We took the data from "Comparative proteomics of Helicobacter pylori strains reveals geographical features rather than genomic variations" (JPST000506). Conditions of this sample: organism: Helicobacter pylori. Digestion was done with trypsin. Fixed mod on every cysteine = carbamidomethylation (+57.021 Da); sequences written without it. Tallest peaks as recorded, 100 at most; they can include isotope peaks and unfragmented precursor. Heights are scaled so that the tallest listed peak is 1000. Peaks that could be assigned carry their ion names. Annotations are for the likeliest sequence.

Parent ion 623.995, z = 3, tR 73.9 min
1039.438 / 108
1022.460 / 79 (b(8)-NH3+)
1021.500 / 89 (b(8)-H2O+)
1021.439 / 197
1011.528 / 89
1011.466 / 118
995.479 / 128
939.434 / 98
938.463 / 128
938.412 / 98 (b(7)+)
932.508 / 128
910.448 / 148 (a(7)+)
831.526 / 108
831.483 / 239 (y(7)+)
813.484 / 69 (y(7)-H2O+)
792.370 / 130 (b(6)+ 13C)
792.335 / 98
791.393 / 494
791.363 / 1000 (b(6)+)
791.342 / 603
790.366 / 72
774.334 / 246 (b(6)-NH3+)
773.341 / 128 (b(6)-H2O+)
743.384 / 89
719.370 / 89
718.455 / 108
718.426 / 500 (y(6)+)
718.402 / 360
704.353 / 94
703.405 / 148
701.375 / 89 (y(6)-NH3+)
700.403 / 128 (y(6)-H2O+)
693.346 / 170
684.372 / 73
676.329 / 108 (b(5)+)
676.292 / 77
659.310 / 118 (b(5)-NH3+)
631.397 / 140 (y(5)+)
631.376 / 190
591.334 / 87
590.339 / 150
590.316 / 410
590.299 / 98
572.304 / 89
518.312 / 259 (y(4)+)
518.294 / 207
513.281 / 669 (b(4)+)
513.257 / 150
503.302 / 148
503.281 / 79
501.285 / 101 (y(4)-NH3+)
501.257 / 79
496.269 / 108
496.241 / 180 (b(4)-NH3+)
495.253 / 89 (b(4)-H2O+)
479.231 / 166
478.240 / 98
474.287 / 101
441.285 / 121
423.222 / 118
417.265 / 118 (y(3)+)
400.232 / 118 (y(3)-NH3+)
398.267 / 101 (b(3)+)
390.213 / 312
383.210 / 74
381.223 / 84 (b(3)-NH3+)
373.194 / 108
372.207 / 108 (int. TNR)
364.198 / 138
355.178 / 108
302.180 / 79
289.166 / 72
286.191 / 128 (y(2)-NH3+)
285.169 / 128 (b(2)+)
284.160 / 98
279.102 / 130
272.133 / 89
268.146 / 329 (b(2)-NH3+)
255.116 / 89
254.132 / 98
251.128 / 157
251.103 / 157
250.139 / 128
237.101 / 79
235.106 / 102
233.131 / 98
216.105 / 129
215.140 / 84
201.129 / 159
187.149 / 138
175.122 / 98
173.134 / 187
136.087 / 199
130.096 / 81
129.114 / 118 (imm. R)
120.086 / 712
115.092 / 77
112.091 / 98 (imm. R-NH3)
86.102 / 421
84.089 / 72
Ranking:
1) QRLDYDFTLSLTNRK, 0.99
Intensity explained: 36%
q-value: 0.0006
Neutral mass: 1868.963 Da